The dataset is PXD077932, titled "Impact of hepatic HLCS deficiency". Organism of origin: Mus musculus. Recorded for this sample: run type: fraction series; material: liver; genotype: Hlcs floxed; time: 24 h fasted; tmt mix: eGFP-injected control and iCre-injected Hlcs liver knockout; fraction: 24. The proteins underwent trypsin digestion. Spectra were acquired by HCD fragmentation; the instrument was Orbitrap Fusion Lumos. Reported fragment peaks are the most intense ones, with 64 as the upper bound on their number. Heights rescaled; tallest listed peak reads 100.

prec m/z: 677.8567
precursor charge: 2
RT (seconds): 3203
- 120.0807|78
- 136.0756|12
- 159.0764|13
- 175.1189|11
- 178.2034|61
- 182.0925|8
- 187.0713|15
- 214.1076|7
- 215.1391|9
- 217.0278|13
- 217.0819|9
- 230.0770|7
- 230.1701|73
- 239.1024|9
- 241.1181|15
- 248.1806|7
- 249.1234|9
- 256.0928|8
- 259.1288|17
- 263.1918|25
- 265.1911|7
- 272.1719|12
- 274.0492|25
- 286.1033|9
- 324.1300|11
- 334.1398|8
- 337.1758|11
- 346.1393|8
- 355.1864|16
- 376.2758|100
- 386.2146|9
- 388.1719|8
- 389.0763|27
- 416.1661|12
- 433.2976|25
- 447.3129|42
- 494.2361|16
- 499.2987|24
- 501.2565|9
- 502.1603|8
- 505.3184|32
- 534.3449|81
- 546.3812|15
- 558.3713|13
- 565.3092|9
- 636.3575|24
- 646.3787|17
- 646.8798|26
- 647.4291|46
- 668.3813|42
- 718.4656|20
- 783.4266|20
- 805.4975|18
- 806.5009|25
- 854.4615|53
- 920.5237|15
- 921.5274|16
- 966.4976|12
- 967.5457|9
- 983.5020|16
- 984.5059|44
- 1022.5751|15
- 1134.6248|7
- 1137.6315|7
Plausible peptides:
1. DAFTDSALSAK[+229.1629] [0.99]
Elemental formula: C56[13C]4H96N13[15N]O21 | Monoisotopic mass: 1353.6979 Da | Precursor mass error: +0.7 ppm | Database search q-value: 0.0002 | Source protein: Ataxin-2 (Atxn2, O70305) | Residues: 321-331 | Residues whose order the peaks leave open: D1-A2
Peak identities:
120.0807: imm. F
159.0764: a(2)
187.0713: b(2)
230.1701: tag ion
334.1398: b(3)
376.2758: y(1)
447.3129: y(2)
534.3449: y(3)
647.4291: y(4)
718.4656: y(5)
805.4975: y(6)
920.5237: y(7)
921.5274: y(7)+i